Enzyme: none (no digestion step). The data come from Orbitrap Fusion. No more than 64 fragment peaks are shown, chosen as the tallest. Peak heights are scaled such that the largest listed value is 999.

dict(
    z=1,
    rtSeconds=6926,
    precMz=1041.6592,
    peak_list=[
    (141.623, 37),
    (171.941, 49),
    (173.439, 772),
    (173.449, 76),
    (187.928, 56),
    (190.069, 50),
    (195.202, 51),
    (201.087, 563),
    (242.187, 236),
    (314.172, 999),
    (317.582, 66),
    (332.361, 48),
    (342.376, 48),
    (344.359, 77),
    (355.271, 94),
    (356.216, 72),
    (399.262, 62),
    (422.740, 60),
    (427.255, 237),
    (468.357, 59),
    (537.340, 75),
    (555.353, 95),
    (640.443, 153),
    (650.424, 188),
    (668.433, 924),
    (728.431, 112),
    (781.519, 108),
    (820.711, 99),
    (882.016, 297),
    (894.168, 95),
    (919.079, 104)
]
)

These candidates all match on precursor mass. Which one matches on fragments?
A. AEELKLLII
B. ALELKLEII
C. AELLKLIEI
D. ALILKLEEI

Option C, AELLKLIEI.

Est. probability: 99%
Peak assignments: 201.087 [b2] | 242.187 [internal LK] | 314.172 [b3] | 355.271 [internal LLK] | 356.216 [y3-H2O] | 399.262 [a4] | 427.255 [b4] | 468.357 [internal LLKL] | 537.340 [b5-H2O] | 555.353 [b5] | 640.443 [a6] | 650.424 [b6-H2O] | 668.433 [b6] | 781.519 [b7]